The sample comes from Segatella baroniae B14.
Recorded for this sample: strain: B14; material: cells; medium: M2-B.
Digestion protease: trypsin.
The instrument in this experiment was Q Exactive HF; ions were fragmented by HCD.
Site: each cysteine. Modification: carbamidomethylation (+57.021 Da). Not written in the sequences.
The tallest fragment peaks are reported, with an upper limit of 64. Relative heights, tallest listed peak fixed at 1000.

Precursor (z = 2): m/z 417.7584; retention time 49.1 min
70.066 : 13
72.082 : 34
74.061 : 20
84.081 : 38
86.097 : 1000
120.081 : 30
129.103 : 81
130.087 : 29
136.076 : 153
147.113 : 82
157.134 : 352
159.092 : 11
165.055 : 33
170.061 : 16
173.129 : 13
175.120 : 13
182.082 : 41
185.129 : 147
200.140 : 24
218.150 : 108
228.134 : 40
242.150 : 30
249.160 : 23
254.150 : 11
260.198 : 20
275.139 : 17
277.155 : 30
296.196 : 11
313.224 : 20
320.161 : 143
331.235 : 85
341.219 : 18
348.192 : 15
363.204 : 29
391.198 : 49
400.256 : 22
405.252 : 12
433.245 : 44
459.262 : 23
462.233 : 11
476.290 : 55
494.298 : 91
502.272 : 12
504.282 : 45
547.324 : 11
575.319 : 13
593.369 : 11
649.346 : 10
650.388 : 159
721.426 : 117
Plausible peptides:
1) LAGVYLAK | 99%
Modifications: none
Elemental formula: C40H67N9O10
Theoretical neutral mass: 833.5011 Da
Mass error: +1.4 ppm
From protein: TPR domain protein (PBR_1107, D8E017)
Neutral mass: 833.502 Da
Residues whose order the peaks leave open: none
Peak annotations:
72.082  immonium V
84.081  immonium K-NH3
86.097  immonium L/I
129.103  y(1)-H2O
130.087  y(1)-NH3
136.076  immonium Y
147.113  y(1)
157.134  a(2)
185.129  b(2)
200.140  y(2)-H2O
218.150  y(2)
228.134  int. AGV
242.150  b(3)
249.160  int. YL-CO
277.155  int. YL
313.224  y(3)-H2O
320.161  int. GVY
331.235  y(3)
341.219  b(4)
348.192  int. YLA
391.198  int. AGVY
433.245  int. GVYL
476.290  y(4)-H2O
494.298  y(4)
504.282  b(5)
593.369  y(5)
650.388  y(6)
721.426  y(7)